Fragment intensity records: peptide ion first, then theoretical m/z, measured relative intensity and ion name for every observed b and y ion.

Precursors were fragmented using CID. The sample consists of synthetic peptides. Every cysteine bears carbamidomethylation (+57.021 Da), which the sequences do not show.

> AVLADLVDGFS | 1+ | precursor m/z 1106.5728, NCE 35
Peak: 470.261, Intensity: 1 <b(5)>
Peak: 583.345, Intensity: 6 <b(6)>
Peak: 637.319, Intensity: 2 <y(6)>
Peak: 682.413, Intensity: 13 <b(7)>
Peak: 752.346, Intensity: 1 <y(7)>
Peak: 797.440, Intensity: 10 <b(8)>
Peak: 823.383, Intensity: 2 <y(8)>
Peak: 854.462, Intensity: 9 <b(9)>
Peak: 936.467, Intensity: 3 <y(9)>
Peak: 1001.530, Intensity: 100 <b(10)>

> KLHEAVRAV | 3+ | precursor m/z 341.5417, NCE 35
Peak: 118.086, Intensity: 3 <y(1)>
Peak: 189.123, Intensity: 5 <y(2)>
Peak: 190.126, Intensity: 3 <b(3)++>
Peak: 222.650, Intensity: 6 <y(4)++>
Peak: 242.186, Intensity: 2 <b(2)>
Peak: 254.648, Intensity: 11 <b(4)++>
Peak: 258.169, Intensity: 5 <y(5)++>
Peak: 290.166, Intensity: 10 <b(5)++>
Peak: 322.690, Intensity: 5 <y(6)++>
Peak: 345.224, Intensity: 26 <y(3)>
Peak: 379.245, Intensity: 12 <b(3)>
Peak: 391.219, Intensity: 14 <y(7)++>
Peak: 444.293, Intensity: 67 <y(4)>
Peak: 447.761, Intensity: 100 <y(8)++>
Peak: 515.330, Intensity: 37 <y(5)>
Peak: 644.373, Intensity: 14 <y(6)>

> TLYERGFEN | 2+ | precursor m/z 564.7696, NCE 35
Peak: 215.139, Intensity: 40 <b(2)>
Peak: 262.103, Intensity: 7 <y(2)>
Peak: 332.177, Intensity: 3 <b(5)++>
Peak: 360.687, Intensity: 4 <b(6)++>
Peak: 376.172, Intensity: 1 <y(6)++>
Peak: 378.202, Intensity: 7 <b(3)>
Peak: 409.172, Intensity: 5 <y(3)>
Peak: 434.222, Intensity: 21 <b(7)++>
Peak: 457.704, Intensity: 26 <y(7)++>
Peak: 466.193, Intensity: 11 <y(4)>
Peak: 498.743, Intensity: 20 <b(8)++>
Peak: 507.245, Intensity: 15 <b(4)>
Peak: 514.246, Intensity: 7 <y(8)++>
Peak: 622.294, Intensity: 7 <y(5)>
Peak: 663.346, Intensity: 9 <b(5)>
Peak: 720.367, Intensity: 2 <b(6)>
Peak: 751.337, Intensity: 15 <y(6)>
Peak: 867.436, Intensity: 18 <b(7)>
Peak: 914.400, Intensity: 100 <y(7)>
Peak: 996.479, Intensity: 23 <b(8)>